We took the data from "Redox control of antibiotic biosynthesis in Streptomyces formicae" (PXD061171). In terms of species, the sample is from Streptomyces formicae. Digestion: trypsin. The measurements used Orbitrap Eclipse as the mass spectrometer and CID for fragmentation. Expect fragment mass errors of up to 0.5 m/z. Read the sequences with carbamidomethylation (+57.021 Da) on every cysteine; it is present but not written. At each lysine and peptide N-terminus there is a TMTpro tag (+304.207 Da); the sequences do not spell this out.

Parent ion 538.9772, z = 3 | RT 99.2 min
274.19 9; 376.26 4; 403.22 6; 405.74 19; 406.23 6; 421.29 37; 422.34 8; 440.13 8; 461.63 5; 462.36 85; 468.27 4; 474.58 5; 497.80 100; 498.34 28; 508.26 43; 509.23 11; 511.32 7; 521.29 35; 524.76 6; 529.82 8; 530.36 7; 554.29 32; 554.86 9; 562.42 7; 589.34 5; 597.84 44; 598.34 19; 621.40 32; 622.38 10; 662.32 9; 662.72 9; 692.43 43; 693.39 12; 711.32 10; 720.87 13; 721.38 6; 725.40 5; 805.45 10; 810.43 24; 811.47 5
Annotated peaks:
m/z 497.80: b7++
m/z 462.36: b6++
m/z 597.84: b9++
m/z 692.43: y6
m/z 508.26: y4
m/z 421.29: y3
m/z 621.40: y5
m/z 554.29: b8++
m/z 810.43: b5
m/z 405.74: b5++
m/z 720.87: b11++
m/z 509.23: y4 isotope
m/z 622.38: y5 isotope
m/z 805.45: y7
m/z 711.32: b4
m/z 662.32: b10-H2O++
m/z 274.19: y2
m/z 422.34: y3 isotope
m/z 811.47: b5 isotope
Best hit: SGFDVIALSFVR
How sure: 0.99
Formula: C69[13C]7H120N16[15N]2O20
Precursor mass error: -0.3 ppm
Backbone bonds with an ion: 8 of 11
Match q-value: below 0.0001
Source protein: Pyruvate kinase (KY5_1972c, A0A291Q5B4)
Position in protein: 183-194
Protein's organism: Streptomyces formicae
Precursor neutral mass: 1613.910 Da